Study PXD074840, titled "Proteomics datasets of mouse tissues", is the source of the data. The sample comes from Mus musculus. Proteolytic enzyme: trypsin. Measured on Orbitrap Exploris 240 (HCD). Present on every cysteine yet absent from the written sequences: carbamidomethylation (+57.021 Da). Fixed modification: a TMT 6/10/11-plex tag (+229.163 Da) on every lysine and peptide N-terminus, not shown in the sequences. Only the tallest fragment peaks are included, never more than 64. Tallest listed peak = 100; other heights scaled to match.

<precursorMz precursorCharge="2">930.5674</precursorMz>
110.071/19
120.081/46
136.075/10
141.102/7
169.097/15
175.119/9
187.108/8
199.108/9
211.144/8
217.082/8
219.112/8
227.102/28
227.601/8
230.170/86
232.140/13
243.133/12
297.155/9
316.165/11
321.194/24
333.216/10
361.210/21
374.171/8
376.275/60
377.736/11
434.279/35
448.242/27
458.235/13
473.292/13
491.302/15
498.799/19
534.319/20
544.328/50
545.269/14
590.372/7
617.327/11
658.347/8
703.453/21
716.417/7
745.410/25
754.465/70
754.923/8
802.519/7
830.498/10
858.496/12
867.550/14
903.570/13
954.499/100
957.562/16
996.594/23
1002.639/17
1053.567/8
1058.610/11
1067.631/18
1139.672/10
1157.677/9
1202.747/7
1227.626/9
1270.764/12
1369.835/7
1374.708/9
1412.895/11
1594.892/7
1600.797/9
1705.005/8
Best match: MSPLSIVTVLVDK
ID confidence: secure, 99%
PTMs: only the fixed ones
Calculated mass: 1859.1208 Da
Precursor error: -0.3 ppm
Matched intensity: 37%
Backbone bonds with an ion: 11 of 12
Organism: Mus musculus
Precursor neutral mass: 1859.120 Da
Fragment assignments: 230.170 is intact tag, 333.216 is a1, 361.210 is b1, 376.275 is y1, 448.242 is b2, 473.292 is y2-H2O, 491.302 is y2, 590.372 is y3, 703.453 is y4, 745.410 is b5, 802.519 is y5, 830.498 is a6, 858.496 is b6, 903.570 is y6, 957.562 is b7, 1002.639 is y7, 1058.610 is b8, 1139.672 is b9-H2O, 1157.677 is b9, 1202.747 is y9, 1270.764 is b10, 1369.835 is b11, 1412.895 is y11